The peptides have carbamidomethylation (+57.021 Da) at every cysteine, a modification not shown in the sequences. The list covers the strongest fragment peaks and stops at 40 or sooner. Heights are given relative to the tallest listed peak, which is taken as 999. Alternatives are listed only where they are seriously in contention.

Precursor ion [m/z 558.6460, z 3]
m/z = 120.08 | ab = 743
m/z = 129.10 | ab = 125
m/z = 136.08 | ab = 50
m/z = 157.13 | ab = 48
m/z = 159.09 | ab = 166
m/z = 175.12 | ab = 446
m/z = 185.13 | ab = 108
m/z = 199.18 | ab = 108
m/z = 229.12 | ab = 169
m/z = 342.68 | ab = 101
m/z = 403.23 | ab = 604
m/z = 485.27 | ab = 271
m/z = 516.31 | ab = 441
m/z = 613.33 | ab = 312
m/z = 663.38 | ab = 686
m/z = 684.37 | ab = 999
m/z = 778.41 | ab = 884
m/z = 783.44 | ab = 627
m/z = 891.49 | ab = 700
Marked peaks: 175.12 y1 +R; 403.23 y3 +VE; 516.31 y4 +I; 663.38 y5 +F; 778.41 y6 +D; 891.49 y7 +I; 485.27 b5; 613.33 b6 +Q; 684.37 b7 +A; 342.68 b7^2; 783.44 b8 +V; 229.12 int. ID; 120.08 immonium F
Potential peptides:
  KGEGLQAVIDFIVER | 0.99
Modified residues: none
Chemical formula: C75H124N20O23
Monoisotopic mass: 1672.9148 Da
Explained intensity: 92%
Bond coverage: 9 of 14
Residues whose order the peaks leave open: K1-L5, V13-E14

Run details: The material is from Pseudomonas putida KT2440. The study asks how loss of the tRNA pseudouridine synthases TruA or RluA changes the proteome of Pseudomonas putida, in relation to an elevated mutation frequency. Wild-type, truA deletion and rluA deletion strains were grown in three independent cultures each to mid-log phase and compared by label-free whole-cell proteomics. Experimental condition: strain: PaW85 (KT2440 isogenic); material: whole cells; genotype: wild type; medium: M9 glucose + casamino acids; time: mid-log phase. Proteolysis: trypsin. The mass spectrometer was LTQ Orbitrap XL.